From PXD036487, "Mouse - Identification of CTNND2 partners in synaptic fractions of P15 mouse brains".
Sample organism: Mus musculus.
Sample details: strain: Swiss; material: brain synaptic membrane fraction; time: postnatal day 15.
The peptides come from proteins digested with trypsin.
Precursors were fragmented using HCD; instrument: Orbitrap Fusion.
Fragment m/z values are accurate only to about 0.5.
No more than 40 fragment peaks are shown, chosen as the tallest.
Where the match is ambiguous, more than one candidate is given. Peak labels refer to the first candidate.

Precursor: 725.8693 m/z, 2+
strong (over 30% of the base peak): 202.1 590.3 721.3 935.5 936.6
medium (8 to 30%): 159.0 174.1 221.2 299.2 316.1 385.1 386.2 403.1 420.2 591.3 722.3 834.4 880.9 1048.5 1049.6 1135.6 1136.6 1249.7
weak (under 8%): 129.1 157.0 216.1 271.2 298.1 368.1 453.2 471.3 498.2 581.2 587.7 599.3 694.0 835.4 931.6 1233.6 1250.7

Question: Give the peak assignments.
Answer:
420.2,y4
590.3,y6
721.3,y7
834.4,y8
935.5,y9
1048.5,y10
1135.6,y11
1249.7,y12
202.1,b2
316.1,b3
403.1,b4
157.0,y1-H2O
298.1,b3-H2O
299.2,b3-NH3
385.1,b4-H2O
498.2,b5-H2O
599.3,b6-H2O
174.1,a2
591.3,y6 iso1
722.3,y7 iso1
835.4,y8 iso1
936.6,y9 iso1
1049.6,y10 iso1
1136.6,y11 iso1
1250.7,y12 iso1

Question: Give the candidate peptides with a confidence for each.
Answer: NSNSITIMGLGTSR, 99%

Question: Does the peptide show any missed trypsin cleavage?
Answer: No, none.

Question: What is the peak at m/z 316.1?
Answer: The ion observed at m/z 316.1 is b3. It represents the first 3 residues (NSN), charge 1+.